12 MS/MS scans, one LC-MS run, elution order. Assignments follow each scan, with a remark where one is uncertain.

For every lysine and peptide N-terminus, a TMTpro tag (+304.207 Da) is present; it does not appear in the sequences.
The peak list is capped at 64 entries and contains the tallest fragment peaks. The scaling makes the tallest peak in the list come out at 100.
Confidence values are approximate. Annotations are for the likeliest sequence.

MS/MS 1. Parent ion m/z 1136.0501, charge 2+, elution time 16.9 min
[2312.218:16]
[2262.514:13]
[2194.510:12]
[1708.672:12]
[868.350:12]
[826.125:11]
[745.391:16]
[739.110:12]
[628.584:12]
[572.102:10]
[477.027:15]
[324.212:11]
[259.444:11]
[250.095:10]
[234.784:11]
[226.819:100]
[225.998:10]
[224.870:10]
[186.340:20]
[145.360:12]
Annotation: none made
Potential peptides: no peptide assigned
Neutral mass: 2270.086 Da

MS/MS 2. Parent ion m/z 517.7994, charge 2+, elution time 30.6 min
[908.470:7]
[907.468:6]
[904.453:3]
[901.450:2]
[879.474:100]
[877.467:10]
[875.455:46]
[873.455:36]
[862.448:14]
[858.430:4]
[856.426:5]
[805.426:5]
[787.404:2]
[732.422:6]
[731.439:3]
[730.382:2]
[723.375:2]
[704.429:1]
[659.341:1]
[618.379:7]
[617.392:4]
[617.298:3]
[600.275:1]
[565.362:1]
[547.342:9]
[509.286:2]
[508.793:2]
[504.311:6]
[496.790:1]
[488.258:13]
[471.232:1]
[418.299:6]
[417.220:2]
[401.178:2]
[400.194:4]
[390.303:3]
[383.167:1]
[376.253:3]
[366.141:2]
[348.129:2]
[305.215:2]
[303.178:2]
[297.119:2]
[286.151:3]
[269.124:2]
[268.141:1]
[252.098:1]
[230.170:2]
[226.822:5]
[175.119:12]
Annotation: 175.119 (y1 +R), 303.178 (y2 +Q), 417.220 (y4 +GG), 488.258 (y5 +A), 617.298 (y6 +E), 418.299 (b1 +I), 547.342 (b2 +E), 618.379 (b3 +A), 732.422 (b5 +GG), 286.151 (y2-17), 400.194 (y4-17), 471.232 (y5-17), 600.275 (y6-17), 390.303 (a1), 704.429 (a5), 508.793 (precursor-18^2+), 509.286 (precursor-17^2+), 305.215 (tag ion)
Potential peptides:
#1 IEAGGQR (very weak)
#2 IEAGQGR (very weak)
The order of two neighbouring residues is in doubt.
Neutral mass: 1033.584 Da

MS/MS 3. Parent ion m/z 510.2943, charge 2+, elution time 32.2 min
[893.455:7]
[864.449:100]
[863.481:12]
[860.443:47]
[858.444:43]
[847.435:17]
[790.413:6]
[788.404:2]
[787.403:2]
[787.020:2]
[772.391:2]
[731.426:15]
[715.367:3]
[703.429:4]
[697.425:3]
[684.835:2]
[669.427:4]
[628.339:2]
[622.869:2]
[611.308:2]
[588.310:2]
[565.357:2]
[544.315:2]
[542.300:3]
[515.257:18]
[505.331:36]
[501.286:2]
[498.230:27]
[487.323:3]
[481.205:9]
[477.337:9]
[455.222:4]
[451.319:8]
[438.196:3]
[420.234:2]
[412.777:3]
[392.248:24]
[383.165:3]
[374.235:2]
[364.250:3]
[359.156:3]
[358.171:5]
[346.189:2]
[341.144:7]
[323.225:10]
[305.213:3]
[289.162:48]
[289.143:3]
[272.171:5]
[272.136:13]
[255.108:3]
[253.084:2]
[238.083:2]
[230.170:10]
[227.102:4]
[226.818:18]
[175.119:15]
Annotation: 175.119 (y1 +R), 272.171 (y2 +P), 515.257 (y5 +EGG), 628.339 (y6 +I), 392.248 (b1 +S), 505.331 (b2 +I), 498.230 (y5-17), 611.308 (y6-17), 487.323 (b2-18), 364.250 (a1), 477.337 (a2), 501.286 (precursor-18^2+), 341.144 (int EGGP), 305.213 (tag ion)
Potential peptides:
#1 SIEGGPR (weak)
Neutral mass: 1018.574 Da

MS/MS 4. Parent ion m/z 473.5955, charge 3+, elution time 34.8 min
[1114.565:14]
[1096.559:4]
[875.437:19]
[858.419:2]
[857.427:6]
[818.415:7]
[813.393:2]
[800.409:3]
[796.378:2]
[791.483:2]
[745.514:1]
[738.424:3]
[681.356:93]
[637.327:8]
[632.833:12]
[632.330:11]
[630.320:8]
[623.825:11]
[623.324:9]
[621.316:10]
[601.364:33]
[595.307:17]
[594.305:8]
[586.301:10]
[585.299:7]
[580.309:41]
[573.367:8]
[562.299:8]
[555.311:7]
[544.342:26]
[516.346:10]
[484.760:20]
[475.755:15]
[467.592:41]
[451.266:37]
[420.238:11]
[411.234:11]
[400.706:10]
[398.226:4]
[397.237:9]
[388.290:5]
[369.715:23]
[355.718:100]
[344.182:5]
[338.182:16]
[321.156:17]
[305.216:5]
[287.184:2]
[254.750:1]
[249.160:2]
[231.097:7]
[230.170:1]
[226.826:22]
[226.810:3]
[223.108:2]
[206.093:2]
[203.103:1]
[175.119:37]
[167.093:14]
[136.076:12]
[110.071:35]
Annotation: 175.119 (y1 +R), 338.182 (y2 +Y), 451.266 (y3 +L), 580.309 (y4 +E), 681.356 (y5 +T), 738.424 (b3 +NRY), 369.715 (b3^2+), 420.238 (b4^2+ +T), 484.760 (b5^2+ +E), 321.156 (y2-17), 562.299 (y4-18), 411.234 (b4-18^2+), 475.755 (b5-18^2+), 467.592 (precursor-18^3+), 203.103 (int TE-28), 231.097 (int TE), 344.182 (int TEL), 136.076 (imm. Y), 305.216 (tag ion)
Potential peptides:
#1 NRYTELYR (moderate)
Neutral mass: 1417.765 Da

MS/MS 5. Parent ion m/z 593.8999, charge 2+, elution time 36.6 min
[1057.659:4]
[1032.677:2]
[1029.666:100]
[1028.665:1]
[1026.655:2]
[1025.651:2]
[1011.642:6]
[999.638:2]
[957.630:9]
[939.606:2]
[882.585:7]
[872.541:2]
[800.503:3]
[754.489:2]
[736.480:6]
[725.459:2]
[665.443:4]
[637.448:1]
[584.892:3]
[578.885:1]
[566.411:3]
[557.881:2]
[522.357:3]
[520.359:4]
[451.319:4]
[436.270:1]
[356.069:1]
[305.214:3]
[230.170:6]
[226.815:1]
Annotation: none made
Potential peptides: none found
Neutral mass: 1185.785 Da

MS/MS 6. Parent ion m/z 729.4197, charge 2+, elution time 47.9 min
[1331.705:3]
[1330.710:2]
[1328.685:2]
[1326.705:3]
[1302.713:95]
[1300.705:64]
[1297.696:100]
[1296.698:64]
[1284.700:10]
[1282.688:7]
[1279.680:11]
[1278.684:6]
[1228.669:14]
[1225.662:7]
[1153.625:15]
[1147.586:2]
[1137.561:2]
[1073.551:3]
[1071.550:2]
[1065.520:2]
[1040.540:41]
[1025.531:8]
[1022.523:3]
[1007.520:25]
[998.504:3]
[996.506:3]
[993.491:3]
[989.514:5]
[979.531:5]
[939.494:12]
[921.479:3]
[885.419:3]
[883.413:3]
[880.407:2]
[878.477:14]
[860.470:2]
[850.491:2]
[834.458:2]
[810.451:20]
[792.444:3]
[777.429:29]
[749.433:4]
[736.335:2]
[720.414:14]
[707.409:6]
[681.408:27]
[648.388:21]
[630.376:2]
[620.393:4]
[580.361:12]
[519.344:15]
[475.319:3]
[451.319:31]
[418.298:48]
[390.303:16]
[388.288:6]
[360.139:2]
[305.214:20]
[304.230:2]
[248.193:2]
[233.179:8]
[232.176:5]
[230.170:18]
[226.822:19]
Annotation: 451.319 (y1 +K), 580.361 (y2 +E), 681.408 (y3 +T), 810.451 (y4 +E), 939.494 (y5 +E), 1040.540 (y6 +T), 418.298 (b1 +L), 519.344 (b2 +T), 648.388 (b3 +E), 777.429 (b4 +E), 878.477 (b5 +T), 1007.520 (b6 +E), 792.444 (y4-18), 921.479 (y5-18), 1022.523 (y6-18), 630.376 (b3-18), 860.470 (b5-18), 989.514 (b6-18), 390.303 (a1), 620.393 (a3), 749.433 (a4), 979.531 (a6), 720.414 (precursor-18^2+), 360.139 (int TEE), 305.214 (tag ion)
Potential peptides:
#1 LTEETEK (strong)
Precursor mass error: -1.5 ppm
Explained intensity: 43%
Neutral mass: 1456.825 Da
Order not fixed by the main ion series: none

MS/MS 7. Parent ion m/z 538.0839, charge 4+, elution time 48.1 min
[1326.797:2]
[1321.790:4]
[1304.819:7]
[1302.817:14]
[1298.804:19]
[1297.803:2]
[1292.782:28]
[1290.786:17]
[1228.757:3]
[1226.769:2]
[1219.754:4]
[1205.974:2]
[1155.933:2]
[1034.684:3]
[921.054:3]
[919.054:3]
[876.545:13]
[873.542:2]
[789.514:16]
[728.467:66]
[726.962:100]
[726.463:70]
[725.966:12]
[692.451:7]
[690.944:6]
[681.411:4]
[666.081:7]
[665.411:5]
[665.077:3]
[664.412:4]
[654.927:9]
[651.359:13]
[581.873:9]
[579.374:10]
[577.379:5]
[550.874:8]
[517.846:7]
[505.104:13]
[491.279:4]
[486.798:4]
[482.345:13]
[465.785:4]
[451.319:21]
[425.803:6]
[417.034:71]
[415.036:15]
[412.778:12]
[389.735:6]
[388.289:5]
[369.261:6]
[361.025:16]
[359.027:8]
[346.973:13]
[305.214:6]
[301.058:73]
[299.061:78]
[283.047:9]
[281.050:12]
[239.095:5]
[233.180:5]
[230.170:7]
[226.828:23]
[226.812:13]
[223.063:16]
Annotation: 451.319 (y1 +K), 681.411 (y3 +TE), 389.735 (y4^2+ +P), 369.261 (b1^2+ +K), 425.803 (b2^2+ +I), 482.345 (b3^2+ +L), 550.874 (b4^2+ +H), 305.214 (tag ion)
Potential peptides:
#1 KILHSPSPTEK (moderate)
Neutral mass: 2148.306 Da

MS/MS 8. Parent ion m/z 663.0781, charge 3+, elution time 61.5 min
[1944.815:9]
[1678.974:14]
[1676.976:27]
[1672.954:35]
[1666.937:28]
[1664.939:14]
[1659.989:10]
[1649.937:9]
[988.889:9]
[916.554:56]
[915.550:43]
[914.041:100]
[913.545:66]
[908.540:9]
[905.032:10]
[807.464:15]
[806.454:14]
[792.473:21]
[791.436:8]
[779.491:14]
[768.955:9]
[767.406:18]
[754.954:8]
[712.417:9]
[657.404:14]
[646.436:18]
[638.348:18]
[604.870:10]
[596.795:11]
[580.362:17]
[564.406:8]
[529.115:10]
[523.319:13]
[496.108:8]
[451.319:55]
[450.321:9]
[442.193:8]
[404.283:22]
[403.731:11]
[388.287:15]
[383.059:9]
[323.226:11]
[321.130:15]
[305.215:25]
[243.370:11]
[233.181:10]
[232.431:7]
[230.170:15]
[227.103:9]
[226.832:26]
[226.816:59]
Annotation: 451.319 (y1 +K), 564.406 (y2 +L), 779.491 (y4 +NT), 908.540 (y5 +E), 792.473 (y8^2+ +GWK), 404.283 (b1 +V), 604.870 (b5^2+), 712.417 (b7^2+ +NT), 768.955 (b8^2+ +L), 754.954 (y7-18^2+), 657.404 (precursor-17^3+), 305.215 (tag ion)
Potential peptides:
#1 VGWKENTLK (moderate)
Neutral mass: 1986.212 Da

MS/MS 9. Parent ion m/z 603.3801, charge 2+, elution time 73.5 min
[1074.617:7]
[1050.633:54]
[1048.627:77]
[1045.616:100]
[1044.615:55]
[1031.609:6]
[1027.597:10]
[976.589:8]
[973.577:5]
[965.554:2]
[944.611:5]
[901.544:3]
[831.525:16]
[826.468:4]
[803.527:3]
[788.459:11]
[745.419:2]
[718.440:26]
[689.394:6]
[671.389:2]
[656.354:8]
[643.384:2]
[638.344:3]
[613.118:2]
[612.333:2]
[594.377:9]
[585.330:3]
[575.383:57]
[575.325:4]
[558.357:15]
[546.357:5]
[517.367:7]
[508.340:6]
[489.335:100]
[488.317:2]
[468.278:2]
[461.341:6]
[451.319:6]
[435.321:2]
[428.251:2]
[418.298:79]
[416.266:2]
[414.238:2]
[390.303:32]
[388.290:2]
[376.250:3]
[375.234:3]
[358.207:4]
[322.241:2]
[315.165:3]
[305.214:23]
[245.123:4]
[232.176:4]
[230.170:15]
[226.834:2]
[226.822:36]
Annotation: 375.234 (y3 +LSR), 488.317 (y4 +L), 689.394 (y6 +SN), 788.459 (y7 +V), 418.298 (b1 +L), 517.367 (b2 +V), 718.440 (b4 +SN), 831.525 (b5 +L), 944.611 (b6 +L), 245.123 (y2-17), 358.207 (y3-17), 585.330 (y5-17), 671.389 (y6-18), 390.303 (a1), 803.527 (a5), 594.377 (precursor-18^2+), 315.165 (int SNL), 428.251 (int SNLL), 305.214 (tag ion)
Potential peptides:
#1 LVSNLLSR (weak)
Neutral mass: 1204.746 Da

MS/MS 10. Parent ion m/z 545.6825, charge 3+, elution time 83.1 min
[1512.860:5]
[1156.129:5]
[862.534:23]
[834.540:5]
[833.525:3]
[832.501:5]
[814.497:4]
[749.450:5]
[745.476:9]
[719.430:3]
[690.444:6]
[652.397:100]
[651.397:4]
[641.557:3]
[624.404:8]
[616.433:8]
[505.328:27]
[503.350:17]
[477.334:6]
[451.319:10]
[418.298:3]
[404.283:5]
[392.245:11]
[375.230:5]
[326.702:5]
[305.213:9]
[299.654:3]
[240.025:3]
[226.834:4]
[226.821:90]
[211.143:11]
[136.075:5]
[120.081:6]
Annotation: none made
Potential peptides: unidentified
Neutral mass: 1634.026 Da

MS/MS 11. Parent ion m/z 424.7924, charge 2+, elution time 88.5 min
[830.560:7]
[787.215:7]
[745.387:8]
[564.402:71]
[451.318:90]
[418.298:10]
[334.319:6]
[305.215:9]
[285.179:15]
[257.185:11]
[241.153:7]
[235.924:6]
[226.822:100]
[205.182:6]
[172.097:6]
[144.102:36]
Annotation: none made
Potential peptides: no peptide assigned
Neutral mass: 847.570 Da

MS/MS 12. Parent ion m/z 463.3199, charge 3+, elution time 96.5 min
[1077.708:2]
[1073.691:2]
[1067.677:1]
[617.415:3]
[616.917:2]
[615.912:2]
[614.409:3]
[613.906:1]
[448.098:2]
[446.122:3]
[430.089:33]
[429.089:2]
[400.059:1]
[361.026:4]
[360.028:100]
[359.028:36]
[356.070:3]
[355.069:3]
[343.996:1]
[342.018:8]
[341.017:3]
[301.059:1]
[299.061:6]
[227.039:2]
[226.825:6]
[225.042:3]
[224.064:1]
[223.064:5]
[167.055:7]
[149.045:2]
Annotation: none made
Potential peptides: none found
Neutral mass: 1386.938 Da

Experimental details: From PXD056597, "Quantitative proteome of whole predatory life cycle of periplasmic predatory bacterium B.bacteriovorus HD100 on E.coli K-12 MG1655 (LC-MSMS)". The origin of the sample is Bdellovibrio bacteriovorus HD100. Recorded for this sample: strain: HD100 and K-12 MG1655; material: cell pellet; genotype: wild type; medium: Ca/HEPES buffer. For digestion, trypsin was used. Spectrometer: Orbitrap Fusion Lumos.